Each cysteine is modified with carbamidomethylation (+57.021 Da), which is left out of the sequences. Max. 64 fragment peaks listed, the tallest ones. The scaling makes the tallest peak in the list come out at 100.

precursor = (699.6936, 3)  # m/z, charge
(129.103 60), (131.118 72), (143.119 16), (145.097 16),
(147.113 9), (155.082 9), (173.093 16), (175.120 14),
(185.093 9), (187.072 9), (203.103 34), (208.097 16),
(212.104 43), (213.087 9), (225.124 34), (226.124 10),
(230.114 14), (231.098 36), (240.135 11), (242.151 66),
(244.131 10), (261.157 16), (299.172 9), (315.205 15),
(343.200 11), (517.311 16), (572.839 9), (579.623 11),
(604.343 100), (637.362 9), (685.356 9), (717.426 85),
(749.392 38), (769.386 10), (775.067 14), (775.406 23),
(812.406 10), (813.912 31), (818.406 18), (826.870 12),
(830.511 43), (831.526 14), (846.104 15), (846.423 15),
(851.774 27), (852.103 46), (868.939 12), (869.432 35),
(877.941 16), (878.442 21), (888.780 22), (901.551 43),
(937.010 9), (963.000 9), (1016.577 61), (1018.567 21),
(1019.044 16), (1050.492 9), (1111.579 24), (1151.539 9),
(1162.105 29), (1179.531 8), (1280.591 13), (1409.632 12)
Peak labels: {"y1-H2O": 129.103, "a2": 145.097, "y1": 147.113, "b2-H2O": 155.082, "b2": 173.093, "b3-H2O": 212.104, "b3": 230.114, "y2-NH3": 244.131, "y2": 261.157, "a4": 315.205, "b4": 343.200, "y11++": 685.356, "y13++": 749.392, "y14++": 813.912, "y15-H2O++": 868.939, "y15-NH3++": 869.432, "y15++": 877.941, "y15++ M+1": 878.442, "y17++": 963.000}
Sequence: ATGLQEGAEYEFRVTALNK
Assignment confidence: very likely
Alternatives: none found
PTMs: none
Elemental formula: C92H145N25O31
Monoisotopic mass: 2096.0538 Da
Error: +2.4 ppm
Bond coverage: 8 of 18
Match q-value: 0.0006
Source protein: Titin (TTN, A0ABM5EUM0)
Species: Pogona vitticeps
Further peaks fit a co-eluting peptide: LQTETGEYSRQVEEKDALISQLTR (4+, m/z 699.36): y1 175.120, b2 242.151, y4 517.311, y5 604.343, y6 717.426, y7 830.511, y8 901.551, y9 1016.577

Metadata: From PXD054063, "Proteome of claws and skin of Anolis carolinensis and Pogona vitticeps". The study's record names Anolis carolinensis and Pogona vitticeps. Tissue lysed in urea/thiourea/CHAPSO/DTT at 70 °C, homogenized, reduced, alkylated, SP3 bead cleanup, trypsin/LysC digestion, SPE; nano-LC Ultimate 3000 with Orbitrap Exploris 480 and FAIMS. Sample details: material: back skin. Proteolytic enzyme: trypsin. MS instrument: Orbitrap Exploris 480 | fragmentation: HCD.